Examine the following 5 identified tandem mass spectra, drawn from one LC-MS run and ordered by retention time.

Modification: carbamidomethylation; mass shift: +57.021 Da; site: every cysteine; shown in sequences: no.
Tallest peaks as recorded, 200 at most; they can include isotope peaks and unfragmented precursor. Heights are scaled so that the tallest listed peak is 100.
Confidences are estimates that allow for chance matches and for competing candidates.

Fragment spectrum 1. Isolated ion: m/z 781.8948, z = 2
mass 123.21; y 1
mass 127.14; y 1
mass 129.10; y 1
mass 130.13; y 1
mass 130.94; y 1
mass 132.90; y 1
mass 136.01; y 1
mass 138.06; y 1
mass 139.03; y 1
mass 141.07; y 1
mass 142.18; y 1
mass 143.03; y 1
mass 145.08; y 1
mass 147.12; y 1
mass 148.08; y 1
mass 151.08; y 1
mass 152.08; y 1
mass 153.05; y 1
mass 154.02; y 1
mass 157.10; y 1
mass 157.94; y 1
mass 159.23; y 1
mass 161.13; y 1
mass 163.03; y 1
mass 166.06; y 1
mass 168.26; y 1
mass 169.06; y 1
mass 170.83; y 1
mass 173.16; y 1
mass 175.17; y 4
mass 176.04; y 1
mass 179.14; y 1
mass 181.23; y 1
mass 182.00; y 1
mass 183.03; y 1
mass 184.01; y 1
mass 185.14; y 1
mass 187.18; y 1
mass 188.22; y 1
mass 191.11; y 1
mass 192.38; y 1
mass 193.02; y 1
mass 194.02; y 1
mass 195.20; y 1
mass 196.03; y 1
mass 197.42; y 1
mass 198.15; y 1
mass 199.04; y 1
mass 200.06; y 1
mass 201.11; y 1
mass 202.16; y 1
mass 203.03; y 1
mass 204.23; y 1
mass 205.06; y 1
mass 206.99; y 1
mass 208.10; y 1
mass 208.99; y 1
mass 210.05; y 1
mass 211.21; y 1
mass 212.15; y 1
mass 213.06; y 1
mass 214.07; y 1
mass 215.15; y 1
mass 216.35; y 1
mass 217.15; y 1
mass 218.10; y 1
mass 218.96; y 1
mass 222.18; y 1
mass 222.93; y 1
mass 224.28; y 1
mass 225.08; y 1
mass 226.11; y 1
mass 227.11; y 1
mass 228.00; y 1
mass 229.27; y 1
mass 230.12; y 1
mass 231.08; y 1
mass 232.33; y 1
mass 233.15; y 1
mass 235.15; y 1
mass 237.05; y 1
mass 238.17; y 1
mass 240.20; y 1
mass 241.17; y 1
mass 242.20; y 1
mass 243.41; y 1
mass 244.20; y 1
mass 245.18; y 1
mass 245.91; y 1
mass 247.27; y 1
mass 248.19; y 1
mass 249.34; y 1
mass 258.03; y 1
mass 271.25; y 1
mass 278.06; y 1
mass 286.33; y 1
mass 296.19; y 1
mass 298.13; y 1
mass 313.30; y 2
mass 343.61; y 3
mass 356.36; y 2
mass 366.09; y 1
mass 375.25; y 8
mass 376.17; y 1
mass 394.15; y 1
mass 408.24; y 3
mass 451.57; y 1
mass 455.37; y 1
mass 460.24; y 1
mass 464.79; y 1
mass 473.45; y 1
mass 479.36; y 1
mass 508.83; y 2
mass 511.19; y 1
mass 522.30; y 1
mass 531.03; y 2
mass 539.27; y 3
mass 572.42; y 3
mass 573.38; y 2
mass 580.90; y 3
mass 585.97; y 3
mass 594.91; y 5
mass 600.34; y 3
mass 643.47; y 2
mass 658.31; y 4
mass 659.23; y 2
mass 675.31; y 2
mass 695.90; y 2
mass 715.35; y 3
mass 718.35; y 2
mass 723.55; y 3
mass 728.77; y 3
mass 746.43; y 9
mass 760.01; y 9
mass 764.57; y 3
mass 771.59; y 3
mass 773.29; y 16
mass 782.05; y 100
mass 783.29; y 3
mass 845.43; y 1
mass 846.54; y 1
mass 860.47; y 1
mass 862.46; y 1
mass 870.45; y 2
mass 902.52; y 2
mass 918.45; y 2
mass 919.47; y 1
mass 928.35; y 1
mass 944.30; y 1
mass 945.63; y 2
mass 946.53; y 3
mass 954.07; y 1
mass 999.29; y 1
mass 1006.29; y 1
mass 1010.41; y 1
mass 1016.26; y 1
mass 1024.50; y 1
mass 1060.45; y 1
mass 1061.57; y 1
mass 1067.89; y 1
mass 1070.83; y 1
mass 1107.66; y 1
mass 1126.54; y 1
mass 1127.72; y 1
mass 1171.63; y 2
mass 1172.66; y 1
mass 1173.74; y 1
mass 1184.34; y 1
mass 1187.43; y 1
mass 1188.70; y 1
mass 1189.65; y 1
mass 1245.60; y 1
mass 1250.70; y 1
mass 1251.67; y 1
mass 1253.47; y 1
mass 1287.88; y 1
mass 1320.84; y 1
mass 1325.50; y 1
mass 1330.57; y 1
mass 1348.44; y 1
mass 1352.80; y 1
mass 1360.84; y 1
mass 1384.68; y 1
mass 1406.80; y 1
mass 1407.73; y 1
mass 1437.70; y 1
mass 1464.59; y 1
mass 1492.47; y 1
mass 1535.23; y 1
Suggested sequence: RRPEWHTPQPSTA, firm, 98%
Mods: none; Matched intensity: 21%; Bonds covered: 9 of 12
Peak labels:
129.10	a1
159.23	immonium W
173.16	y2-H2O
191.11	y2
278.06	y3
296.19	b2-NH3
313.30	b2
375.25	y4
376.17	y4 isotope
522.30	b4-NH3
531.03	b8^2
539.27	b4
594.91	b9^2
600.34	y6
643.47	b10^2
773.29	precursor-H2O^2
845.43	b6-NH3
862.46	b6
945.63	b7-H2O
946.53	b7-NH3
1024.50	y9
1060.45	b8
1061.57	b8 isotope
1171.63	b9-NH3
1172.66	b9-NH3 isotope
1188.70	b9
1250.70	y11
1251.67	y11 isotope
1406.80	y12
1407.73	y12 isotope

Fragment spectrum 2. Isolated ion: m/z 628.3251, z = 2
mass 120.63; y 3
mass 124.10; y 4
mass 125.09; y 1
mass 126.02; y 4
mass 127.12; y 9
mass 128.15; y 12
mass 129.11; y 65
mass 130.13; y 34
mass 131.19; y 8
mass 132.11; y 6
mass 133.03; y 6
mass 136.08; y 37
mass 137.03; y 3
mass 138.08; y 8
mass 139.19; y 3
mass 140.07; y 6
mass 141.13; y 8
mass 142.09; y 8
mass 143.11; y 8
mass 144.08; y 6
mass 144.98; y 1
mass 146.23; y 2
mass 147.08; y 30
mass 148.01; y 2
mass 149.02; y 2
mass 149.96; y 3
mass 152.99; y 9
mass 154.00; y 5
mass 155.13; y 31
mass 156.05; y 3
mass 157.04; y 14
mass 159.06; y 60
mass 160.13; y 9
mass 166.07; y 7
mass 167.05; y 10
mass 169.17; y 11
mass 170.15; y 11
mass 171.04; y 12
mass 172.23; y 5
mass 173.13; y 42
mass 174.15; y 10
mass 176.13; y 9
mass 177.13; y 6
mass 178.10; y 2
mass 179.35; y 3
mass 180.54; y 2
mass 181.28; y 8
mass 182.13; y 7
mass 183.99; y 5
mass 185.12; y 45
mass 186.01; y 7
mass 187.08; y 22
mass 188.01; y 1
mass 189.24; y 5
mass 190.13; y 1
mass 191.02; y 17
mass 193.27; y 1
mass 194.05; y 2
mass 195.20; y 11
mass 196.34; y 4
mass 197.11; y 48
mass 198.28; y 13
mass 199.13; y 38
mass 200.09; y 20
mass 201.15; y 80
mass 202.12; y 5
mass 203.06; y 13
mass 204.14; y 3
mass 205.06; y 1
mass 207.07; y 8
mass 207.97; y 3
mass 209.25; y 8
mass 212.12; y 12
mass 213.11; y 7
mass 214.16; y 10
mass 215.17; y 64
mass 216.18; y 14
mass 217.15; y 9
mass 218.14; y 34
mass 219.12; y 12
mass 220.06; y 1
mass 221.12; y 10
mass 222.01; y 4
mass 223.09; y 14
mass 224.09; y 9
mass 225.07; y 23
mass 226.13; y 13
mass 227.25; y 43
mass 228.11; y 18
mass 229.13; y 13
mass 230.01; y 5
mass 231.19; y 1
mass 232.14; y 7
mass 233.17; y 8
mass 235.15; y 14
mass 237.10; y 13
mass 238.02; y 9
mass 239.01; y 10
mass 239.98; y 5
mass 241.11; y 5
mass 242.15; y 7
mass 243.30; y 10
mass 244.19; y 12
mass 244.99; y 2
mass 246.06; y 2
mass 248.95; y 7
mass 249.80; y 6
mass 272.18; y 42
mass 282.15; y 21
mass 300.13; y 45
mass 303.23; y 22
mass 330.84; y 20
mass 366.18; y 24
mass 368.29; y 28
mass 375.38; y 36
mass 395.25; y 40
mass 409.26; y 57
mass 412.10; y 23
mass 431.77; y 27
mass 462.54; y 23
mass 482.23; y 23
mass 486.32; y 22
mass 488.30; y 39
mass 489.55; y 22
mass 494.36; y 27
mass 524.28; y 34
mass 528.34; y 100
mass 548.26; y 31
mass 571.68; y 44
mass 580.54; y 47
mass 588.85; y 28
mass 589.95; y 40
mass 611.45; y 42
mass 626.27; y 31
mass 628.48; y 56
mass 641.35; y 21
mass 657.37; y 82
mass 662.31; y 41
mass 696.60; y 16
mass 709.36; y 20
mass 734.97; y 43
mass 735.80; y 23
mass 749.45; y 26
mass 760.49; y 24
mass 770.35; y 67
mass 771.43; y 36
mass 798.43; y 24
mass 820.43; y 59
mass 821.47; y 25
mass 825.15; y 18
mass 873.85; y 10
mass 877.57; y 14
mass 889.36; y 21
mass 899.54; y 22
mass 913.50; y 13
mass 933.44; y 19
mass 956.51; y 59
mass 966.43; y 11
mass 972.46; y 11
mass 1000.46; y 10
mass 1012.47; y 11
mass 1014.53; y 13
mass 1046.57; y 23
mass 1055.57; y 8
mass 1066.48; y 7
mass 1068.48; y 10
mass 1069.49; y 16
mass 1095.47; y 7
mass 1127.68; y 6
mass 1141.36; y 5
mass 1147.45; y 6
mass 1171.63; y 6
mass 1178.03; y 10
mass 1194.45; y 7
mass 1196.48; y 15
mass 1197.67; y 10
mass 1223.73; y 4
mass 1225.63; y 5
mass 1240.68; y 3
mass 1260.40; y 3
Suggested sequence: EAVWIEPQQR, firm, 99%
Mods: none; Matched intensity: 21%; Bonds covered: 6 of 9
Peak labels:
159.06	immonium W
173.13	a2
201.15	b2
272.18	a3
282.15	b3-H2O
300.13	b3
303.23	y2
486.32	b4
528.34	y4
657.37	y5
770.35	y6
771.43	y6 isotope
956.51	y7
1055.57	y8

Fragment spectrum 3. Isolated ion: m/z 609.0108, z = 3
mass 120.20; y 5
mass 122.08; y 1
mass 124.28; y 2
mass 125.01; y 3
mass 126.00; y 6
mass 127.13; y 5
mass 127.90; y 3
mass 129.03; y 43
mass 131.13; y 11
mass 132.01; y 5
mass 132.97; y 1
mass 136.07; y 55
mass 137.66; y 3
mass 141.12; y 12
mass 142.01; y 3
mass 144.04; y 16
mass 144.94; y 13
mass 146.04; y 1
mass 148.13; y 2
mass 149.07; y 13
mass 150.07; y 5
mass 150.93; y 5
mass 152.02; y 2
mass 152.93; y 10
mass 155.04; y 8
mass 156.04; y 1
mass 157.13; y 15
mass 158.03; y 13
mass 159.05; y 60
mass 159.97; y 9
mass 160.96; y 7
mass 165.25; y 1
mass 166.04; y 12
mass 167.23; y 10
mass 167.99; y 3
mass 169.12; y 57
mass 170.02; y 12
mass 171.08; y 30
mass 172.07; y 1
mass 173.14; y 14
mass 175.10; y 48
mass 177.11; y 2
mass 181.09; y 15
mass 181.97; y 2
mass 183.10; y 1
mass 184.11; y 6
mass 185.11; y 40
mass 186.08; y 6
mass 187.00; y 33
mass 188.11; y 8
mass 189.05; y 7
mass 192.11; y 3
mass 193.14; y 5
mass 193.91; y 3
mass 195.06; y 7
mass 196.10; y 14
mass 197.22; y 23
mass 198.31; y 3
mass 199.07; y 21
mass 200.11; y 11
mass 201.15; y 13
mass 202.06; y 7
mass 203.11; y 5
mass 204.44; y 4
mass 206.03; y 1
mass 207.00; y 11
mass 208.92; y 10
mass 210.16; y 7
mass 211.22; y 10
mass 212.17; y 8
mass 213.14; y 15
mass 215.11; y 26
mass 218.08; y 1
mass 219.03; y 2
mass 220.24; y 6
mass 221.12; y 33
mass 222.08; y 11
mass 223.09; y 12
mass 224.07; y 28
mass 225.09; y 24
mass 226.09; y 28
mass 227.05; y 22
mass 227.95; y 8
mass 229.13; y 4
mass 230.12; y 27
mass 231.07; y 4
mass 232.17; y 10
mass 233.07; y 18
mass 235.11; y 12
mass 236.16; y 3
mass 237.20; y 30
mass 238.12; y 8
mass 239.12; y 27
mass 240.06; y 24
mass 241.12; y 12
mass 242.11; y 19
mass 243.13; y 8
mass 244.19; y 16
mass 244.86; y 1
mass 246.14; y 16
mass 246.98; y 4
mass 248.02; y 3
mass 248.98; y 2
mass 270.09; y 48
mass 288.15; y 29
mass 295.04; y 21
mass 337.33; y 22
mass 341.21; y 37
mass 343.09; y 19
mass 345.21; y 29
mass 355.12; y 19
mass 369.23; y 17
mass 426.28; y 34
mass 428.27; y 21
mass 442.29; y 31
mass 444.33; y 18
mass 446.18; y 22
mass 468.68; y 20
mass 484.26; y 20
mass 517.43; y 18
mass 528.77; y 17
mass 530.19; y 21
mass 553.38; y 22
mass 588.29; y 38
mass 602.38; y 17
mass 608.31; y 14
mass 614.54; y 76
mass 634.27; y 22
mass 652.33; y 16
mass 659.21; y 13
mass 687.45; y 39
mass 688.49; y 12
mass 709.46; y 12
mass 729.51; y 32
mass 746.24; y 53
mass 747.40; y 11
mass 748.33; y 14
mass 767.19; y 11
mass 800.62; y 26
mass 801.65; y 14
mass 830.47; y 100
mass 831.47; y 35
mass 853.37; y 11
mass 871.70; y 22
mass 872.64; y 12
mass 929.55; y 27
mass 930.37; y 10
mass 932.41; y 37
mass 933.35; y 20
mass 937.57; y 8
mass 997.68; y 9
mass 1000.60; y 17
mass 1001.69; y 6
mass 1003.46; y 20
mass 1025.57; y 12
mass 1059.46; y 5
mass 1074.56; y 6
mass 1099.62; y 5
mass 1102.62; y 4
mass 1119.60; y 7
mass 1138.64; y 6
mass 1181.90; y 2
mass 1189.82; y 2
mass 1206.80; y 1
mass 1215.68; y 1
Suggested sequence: VHTAGSVGGSTAIVAASLVK, firm, 99%
Mods: none; Matched intensity: 17%; Bonds covered: 12 of 19
Peak labels:
129.03	y1-H2O
237.20	b2
246.14	y2
341.21	y3-H2O
428.27	y4-H2O
446.18	y4
517.43	y5
553.38	b6
588.29	y6
652.33	b7
687.45	y7
688.49	y7 isotope
709.46	b8
800.62	y8
801.65	y8 isotope
853.37	b10
871.70	y9
872.64	y9 isotope
1025.57	b12
1138.64	b13

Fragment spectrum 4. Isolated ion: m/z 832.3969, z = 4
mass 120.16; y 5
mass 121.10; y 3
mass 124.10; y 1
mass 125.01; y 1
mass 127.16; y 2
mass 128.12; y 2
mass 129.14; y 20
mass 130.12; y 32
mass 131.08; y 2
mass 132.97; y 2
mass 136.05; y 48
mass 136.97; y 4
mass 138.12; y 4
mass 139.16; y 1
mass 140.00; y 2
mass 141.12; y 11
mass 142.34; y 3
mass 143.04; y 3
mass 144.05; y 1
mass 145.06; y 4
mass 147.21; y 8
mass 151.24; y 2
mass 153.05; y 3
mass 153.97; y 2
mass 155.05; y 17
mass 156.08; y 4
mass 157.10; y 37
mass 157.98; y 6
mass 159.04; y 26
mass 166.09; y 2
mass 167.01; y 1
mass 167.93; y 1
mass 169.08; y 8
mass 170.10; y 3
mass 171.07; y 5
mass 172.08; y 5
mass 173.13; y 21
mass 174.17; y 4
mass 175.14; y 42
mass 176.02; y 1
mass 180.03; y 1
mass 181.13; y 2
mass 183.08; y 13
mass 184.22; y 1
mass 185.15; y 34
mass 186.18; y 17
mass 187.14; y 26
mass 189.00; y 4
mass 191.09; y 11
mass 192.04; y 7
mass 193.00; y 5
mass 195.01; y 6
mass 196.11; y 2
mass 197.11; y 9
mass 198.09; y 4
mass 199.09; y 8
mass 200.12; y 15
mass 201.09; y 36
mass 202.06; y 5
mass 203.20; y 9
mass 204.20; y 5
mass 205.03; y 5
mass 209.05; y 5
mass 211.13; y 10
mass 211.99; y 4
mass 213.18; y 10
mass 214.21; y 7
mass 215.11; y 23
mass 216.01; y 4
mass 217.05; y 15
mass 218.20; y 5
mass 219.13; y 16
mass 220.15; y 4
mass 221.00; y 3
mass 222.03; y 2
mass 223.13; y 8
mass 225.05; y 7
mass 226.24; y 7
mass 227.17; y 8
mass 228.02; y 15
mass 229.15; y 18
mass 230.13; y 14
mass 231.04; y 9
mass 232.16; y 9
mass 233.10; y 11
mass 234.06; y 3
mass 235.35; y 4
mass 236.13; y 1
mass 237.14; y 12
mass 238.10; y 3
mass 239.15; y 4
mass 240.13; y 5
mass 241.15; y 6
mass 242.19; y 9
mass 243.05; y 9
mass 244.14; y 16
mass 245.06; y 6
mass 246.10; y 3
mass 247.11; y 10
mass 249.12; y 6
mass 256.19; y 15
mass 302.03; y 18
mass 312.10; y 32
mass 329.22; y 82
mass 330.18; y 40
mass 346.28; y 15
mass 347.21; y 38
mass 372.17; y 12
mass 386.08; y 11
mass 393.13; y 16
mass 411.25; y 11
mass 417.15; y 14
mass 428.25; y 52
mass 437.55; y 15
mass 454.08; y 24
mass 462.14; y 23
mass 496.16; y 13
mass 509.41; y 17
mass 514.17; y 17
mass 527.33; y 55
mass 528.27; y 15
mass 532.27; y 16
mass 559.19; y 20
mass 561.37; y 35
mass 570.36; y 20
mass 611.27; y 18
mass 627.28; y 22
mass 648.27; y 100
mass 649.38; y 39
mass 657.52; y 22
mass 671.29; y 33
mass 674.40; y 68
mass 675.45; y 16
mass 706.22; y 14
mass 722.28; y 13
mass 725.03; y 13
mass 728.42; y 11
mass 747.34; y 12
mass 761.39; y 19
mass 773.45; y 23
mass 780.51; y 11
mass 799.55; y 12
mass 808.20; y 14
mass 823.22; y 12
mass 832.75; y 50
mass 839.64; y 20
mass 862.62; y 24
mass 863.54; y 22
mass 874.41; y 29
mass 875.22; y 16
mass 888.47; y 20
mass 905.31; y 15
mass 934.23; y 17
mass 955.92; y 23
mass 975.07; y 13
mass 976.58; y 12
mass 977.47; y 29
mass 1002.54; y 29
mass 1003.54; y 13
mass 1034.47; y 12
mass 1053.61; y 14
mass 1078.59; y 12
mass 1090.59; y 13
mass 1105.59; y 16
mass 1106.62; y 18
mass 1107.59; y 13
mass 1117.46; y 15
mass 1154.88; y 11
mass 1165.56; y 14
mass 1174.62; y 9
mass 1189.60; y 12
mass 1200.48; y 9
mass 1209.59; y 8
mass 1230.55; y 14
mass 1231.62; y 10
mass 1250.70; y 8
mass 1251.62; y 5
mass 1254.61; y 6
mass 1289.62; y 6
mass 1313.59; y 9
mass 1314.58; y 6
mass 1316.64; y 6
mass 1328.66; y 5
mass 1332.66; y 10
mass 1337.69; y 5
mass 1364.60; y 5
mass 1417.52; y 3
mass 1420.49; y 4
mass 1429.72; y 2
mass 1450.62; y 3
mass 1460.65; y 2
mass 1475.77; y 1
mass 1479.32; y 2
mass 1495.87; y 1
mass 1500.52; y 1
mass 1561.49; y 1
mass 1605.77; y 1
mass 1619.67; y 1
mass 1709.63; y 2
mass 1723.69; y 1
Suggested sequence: TTAEEITALTQPNHPDDWTDLDTLSVDTAR, good, 90%
Mods: none; Matched intensity: 23%; Bonds covered: 10 of 29
Peak labels:
157.10	y1-H2O
159.04	immonium W
175.14	y1
185.15	b2-H2O
203.20	b2
229.15	y2-NH3
256.19	b3-H2O
329.22	y3-H2O
347.21	y3
462.14	y4
532.27	b5
561.37	y5
627.28	b6-H2O
648.27	y6
649.38	y6 isotope
761.39	y7
977.47	y9
1090.59	y10
1289.62	y12-NH3

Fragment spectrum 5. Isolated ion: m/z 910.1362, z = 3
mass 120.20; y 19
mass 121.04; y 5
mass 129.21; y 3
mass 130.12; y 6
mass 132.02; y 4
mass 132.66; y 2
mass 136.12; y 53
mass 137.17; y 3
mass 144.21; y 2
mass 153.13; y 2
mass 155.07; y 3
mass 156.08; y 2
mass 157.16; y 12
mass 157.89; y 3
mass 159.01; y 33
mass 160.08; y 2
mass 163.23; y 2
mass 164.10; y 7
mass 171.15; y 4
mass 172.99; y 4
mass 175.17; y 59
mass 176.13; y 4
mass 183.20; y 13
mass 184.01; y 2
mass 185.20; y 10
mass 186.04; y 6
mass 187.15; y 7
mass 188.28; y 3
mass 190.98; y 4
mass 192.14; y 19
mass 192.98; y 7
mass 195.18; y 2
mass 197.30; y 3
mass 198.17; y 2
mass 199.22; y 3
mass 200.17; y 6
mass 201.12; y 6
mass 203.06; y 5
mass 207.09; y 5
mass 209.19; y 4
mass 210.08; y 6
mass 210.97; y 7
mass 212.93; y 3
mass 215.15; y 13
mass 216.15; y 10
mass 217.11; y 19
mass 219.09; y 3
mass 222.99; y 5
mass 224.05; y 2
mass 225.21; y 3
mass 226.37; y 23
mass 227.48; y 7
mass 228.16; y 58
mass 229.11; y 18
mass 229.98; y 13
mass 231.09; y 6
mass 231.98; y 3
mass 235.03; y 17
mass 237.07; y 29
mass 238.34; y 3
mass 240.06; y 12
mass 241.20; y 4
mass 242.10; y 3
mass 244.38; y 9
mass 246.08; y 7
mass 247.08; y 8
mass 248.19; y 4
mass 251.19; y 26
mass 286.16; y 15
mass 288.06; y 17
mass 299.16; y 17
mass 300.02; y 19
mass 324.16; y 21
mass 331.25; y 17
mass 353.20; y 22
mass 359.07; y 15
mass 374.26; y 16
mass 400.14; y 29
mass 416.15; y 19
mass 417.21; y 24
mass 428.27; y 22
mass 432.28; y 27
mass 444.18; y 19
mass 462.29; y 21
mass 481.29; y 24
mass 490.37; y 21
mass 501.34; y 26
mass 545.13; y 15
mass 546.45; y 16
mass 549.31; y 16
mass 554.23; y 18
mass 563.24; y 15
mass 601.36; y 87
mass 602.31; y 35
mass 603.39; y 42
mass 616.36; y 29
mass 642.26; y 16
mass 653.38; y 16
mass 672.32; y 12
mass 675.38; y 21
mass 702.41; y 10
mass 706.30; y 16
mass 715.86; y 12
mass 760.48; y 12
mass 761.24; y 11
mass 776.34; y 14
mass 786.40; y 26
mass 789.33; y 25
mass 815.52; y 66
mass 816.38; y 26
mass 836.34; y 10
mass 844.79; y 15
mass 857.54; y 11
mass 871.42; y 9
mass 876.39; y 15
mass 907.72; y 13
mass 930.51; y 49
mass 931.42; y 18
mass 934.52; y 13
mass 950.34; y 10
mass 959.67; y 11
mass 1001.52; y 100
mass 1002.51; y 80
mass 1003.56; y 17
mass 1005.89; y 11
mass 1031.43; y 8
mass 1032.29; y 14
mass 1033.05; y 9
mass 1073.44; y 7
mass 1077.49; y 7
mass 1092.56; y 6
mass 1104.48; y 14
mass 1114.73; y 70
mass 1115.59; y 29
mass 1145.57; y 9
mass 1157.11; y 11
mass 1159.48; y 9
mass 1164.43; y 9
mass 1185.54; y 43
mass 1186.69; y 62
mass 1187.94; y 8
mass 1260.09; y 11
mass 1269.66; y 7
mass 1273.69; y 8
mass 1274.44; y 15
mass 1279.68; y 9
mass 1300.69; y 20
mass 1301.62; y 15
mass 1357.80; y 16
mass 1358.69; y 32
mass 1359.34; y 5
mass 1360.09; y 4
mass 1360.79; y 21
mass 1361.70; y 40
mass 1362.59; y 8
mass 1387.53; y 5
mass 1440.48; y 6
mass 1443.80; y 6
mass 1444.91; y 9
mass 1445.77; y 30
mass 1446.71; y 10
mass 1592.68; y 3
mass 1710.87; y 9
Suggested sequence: YTDTWPAAIHLVSSGAVDLDALVTGR, good, 90%
Mods: none; Matched intensity: 23%; Bonds covered: 11 of 25
Peak labels:
136.12	immonium Y
157.16	y1-H2O
159.01	immonium W
175.17	y1
215.15	y2-NH3
237.07	a2
247.08	b2-H2O
432.28	y4
481.29	b4
616.36	y6
836.34	b16^2
959.67	y9
1001.52	b9-H2O
1002.51	b9-H2O isotope
1092.56	b21^2
1186.69	y12
1269.66	b11
1273.69	y13
1360.79	y14

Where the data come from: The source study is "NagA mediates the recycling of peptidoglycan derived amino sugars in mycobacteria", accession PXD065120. The biological material was derived from Mycolicibacterium smegmatis. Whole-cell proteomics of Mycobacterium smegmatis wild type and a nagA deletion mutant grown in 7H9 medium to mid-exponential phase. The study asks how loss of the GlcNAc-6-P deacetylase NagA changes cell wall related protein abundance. Conditions of this sample: material: whole cells; medium: Middlebrook 7H9; time: mid-exponential phase (OD600 0.8); genotype: nagA deletion mutant. Digest: trypsin. Analysis was carried out on Orbitrap Fusion. Fragment m/z values are accurate only to about 0.5.